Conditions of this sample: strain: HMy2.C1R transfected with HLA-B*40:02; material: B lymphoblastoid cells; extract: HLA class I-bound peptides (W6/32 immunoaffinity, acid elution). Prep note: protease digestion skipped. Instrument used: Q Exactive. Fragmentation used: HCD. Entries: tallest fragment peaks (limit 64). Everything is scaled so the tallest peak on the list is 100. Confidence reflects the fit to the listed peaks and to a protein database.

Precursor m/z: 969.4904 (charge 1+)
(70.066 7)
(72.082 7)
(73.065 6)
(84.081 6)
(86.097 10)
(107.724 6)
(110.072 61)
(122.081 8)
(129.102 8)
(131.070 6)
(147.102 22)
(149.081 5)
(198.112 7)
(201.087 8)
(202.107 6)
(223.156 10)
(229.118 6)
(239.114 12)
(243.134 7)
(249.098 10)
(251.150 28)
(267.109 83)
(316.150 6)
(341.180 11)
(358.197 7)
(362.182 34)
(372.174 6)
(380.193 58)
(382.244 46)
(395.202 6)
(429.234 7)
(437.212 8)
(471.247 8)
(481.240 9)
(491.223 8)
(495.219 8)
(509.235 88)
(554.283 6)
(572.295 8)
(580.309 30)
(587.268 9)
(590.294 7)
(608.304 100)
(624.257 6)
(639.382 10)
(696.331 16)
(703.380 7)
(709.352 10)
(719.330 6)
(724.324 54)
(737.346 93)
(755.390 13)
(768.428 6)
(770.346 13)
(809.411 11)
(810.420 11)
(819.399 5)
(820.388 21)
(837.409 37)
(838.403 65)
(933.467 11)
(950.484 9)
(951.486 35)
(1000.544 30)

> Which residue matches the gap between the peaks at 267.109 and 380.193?
That is a gap of 113.084, so it matches leucine or isoleucine (L/I) (residue mass 113.084).

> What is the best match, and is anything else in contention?
HEIEVETI - 0.98

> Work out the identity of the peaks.
imm V (72.082), imm L/I (86.097), imm H (110.072), int EV (229.118), a2 (239.114), int EI (243.134), b2 (267.109), int EIE (372.174), b3 (380.193), int EIEV (471.247), a4 (481.240), b4-H2O (491.223), b4 (509.235), y5-H2O (572.295), a5 (580.309), b5 (608.304), y6 (703.380), a6 (709.352), b6-H2O (719.330), b6 (737.346), b7-H2O (820.388), p-H2O (951.486)

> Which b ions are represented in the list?
b2, b3, b4, b5 and b6.

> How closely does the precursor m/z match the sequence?
Calculated m/z: 969.4888; error: +1.7 ppm.

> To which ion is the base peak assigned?
The peak at m/z 608.304 comes from b5, that is, the first 5 residues (HEIEV), charge 1+.

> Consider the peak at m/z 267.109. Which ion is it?
What appears at m/z 267.109 is b2, namely the first 2 residues (HE), charge 1+.